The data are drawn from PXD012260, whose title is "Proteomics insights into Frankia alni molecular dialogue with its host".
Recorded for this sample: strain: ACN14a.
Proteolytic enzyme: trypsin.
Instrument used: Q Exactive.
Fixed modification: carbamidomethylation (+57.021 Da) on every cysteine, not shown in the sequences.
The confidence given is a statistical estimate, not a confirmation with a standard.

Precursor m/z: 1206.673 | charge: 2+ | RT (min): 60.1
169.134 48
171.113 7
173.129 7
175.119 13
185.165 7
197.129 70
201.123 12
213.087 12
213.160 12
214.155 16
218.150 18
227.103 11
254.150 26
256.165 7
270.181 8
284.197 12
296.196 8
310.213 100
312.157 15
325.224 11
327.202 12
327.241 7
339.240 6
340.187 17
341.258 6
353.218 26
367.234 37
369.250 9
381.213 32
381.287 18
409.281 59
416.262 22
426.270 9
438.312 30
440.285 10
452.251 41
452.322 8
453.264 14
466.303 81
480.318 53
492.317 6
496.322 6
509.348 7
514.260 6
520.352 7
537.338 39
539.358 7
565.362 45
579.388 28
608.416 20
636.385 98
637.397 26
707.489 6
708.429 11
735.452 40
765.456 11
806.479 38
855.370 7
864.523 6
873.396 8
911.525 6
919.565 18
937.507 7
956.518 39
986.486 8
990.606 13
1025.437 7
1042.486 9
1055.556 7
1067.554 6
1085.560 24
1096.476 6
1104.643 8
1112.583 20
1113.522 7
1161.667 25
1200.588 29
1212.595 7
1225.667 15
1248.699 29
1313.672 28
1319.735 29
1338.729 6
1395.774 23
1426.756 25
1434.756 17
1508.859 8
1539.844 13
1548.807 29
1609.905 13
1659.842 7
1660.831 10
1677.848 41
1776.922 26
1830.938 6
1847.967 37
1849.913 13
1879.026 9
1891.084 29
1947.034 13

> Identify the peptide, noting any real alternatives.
{"GVPVLVAVENDASGNALAVALAYAK": "90%"}

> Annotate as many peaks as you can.
* 201.123 = y2-NH3
* 218.150 = y2
* 254.150 = b3
* 256.165 = int ALA
* 270.181 = int VAV
* 284.197 = int LVA
* 296.196 = int VPV
* 310.213 = int PVL
* 325.224 = a4
* 353.218 = b4
* 381.213 = y3
* 409.281 = int VPVL
* 452.251 = y4
* 466.303 = b5
* 480.318 = int PVLVA
* 565.362 = b6
* 579.388 = int PVLVAV
* 735.452 = y7
* 806.479 = y8
* 864.523 = b9
* 919.565 = y9
* 990.606 = y10
* 1104.643 = y11
* 1161.667 = y12
* 1248.699 = y13
* 1319.735 = y14
* 1434.756 = y15
* 1548.807 = y16
* 1830.938 = b20-NH3
* 1847.967 = b20
* 1947.034 = y20

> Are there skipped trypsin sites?
None were missed.

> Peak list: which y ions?
y2, y3, y4, y7, y8, y9, y10, y11, y12, y13, y14, y15, y16 and y20.